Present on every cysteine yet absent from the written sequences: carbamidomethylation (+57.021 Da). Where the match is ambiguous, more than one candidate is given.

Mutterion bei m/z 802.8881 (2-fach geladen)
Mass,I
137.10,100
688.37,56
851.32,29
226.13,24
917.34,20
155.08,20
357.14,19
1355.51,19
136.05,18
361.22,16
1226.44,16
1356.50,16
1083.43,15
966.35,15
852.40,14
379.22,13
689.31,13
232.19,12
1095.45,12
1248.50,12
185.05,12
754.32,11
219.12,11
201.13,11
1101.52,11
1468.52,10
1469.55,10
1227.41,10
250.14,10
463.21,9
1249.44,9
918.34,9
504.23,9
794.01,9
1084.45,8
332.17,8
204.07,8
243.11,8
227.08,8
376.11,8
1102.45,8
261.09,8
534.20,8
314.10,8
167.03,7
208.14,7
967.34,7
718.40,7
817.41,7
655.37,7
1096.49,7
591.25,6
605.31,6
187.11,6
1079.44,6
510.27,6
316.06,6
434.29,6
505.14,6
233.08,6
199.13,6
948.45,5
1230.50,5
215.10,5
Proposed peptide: K[+8.0142]LEMEDYPSFMAK[+8.0142], confident, 99%
PTMs: a heavy SILAC label on K1 and a heavy SILAC label on K13
Molecular formula: C59[13C]12H109N11[15N]4O22S2
Error: +1.2 ppm
Matched intensity: 76%
Bonds covered: 12 of 12
Measured neutral mass: 1603.762 Da
Residues the ladder does not order: none
Assignments: {"137.10": "y1-H2O", "688.37": "y6", "851.32": "y7", "226.13": "y2", "917.34": "b7", "155.08": "y1", "357.14": "y3", "1355.51": "y11", "136.05": "immonium Y", "361.22": "b3-H2O", "1226.44": "y10", "1356.50": "y11 M+1", "1083.43": "b9-H2O", "966.35": "y8", "852.40": "y7 M+1", "379.22": "b3", "689.31": "y6 M+1", "232.19": "b2-H2O", "1095.45": "y9", "1248.50": "b10", "754.32": "b6", "1101.52": "b9", "1468.52": "y12", "1469.55": "y12 M+1", "1227.41": "y10 M+1", "250.14": "b2", "1249.44": "b10 M+1", "918.34": "b7 M+1", "504.23": "y4", "794.01": "parent-H2O²⁺", "1102.45": "b9 M+1", "208.14": "y2-H2O", "967.34": "y8 M+1", "1096.49": "y9 M+1", "591.25": "y5", "510.27": "b4", "948.45": "y8-H2O", "1230.50": "b10-H2O"}

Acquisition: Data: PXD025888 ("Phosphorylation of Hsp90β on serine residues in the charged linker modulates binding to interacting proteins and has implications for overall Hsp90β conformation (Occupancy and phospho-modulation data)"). The sample under study is from Homo sapiens. Instrument: Orbitrap Fusion. MS2 resolution: low (0.5 m/z tolerance).